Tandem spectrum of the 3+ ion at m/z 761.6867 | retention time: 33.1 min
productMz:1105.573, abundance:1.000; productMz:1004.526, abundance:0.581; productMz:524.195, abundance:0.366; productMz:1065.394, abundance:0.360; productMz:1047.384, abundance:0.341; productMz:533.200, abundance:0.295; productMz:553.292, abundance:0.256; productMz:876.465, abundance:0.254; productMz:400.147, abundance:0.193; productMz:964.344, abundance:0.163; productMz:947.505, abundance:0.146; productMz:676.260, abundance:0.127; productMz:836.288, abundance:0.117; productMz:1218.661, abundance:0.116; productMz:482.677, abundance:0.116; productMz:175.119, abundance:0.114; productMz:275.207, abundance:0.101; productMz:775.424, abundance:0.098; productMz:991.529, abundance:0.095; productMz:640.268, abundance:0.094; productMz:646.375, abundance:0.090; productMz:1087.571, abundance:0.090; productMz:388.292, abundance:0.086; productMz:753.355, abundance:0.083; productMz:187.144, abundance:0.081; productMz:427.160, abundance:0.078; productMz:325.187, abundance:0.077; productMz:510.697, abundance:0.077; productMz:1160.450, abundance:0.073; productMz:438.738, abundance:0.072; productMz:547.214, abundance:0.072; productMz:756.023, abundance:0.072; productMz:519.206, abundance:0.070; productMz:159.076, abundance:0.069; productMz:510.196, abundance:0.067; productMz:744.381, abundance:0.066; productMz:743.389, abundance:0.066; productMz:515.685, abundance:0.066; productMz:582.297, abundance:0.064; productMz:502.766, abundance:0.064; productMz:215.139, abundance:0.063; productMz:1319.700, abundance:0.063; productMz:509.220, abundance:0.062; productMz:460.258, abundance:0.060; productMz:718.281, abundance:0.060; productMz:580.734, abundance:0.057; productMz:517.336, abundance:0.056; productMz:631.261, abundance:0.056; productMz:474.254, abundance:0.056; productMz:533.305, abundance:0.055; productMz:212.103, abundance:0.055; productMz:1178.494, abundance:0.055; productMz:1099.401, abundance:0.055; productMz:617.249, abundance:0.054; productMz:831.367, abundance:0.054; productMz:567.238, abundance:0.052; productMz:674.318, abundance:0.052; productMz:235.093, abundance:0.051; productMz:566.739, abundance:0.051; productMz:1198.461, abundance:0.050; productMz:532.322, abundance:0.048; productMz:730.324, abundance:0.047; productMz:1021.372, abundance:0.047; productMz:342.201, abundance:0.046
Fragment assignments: {"159.076": "int TG", "187.144": "int TI-28", "215.139": "int TI", "235.093": "a2", "275.207": "y2", "388.292": "y3", "400.147": "b3", "438.738": "y7^2", "474.254": "y8^2", "482.677": "b7^2", "502.766": "y9^2", "517.336": "y4", "524.195": "b8-18^2", "533.200": "b8^2", "547.214": "b4", "553.292": "y10^2", "580.734": "b9-18^2", "631.261": "b10-18^2", "640.268": "b10^2", "646.375": "y5", "676.260": "b5", "775.424": "y6", "836.288": "b6", "876.465": "y7", "947.505": "y8", "964.344": "b7", "1004.526": "y9", "1047.384": "b8-18", "1065.394": "b8", "1087.571": "y10-18", "1105.573": "y10", "1218.661": "y11", "1319.700": "y12"}
Peptide call: MMHFEC[Carbamidomethyl]QTITGATEEEIKK
Confidence in the match: confident, 99%
Modifications: carbamidomethylation on C6; Mass error: +0.1 ppm; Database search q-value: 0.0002; Protein match: Uncharacterized protein (PSYICH_LOCUS7881, A0A9P0G9J8); Order not fixed by the main ion series: M1-H3

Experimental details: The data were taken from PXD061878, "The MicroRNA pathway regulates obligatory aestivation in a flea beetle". The specimen is from Psylliodes chrysocephalus. Recorded for this sample: material: whole body, adult females (pool of 4). The digestion used trypsin. Data were collected with HCD fragmentation on Q Exactive.